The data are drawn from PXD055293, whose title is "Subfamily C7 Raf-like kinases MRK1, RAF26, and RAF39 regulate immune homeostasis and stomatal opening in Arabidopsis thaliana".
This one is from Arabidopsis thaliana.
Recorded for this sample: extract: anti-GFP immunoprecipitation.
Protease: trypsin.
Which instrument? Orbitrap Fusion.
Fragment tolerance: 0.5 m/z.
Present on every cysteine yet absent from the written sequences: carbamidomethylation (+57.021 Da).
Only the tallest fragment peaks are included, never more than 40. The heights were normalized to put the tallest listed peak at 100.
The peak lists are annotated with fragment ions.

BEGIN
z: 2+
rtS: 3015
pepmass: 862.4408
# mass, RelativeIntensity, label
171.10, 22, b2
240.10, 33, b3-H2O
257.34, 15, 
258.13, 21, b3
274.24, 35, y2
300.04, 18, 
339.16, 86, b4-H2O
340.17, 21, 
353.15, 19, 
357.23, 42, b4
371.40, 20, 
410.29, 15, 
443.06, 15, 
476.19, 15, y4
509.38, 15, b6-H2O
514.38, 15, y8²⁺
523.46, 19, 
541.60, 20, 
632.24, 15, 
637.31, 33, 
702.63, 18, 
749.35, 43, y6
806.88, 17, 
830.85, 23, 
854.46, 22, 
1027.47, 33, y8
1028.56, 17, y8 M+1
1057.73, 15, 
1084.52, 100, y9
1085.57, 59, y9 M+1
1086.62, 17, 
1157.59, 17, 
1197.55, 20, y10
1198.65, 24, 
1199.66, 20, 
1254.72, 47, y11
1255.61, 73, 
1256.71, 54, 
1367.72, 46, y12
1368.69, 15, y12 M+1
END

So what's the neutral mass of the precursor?
Multiplying (m/z − 1.00728) by 2 gives a neutral mass of 1722.867 Da.

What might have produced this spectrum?
AVSVIGLGYDLCSDVR - near certain, 99%

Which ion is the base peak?
m/z 1084.52 is labelled y9, which refers to the last 9 residues (GYDLCSDVR), charge 1+.

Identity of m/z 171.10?
The annotation at m/z 171.10 is b2, which stands for the first 2 residues (AV), charge 1+.

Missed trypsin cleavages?
Zero missed sites.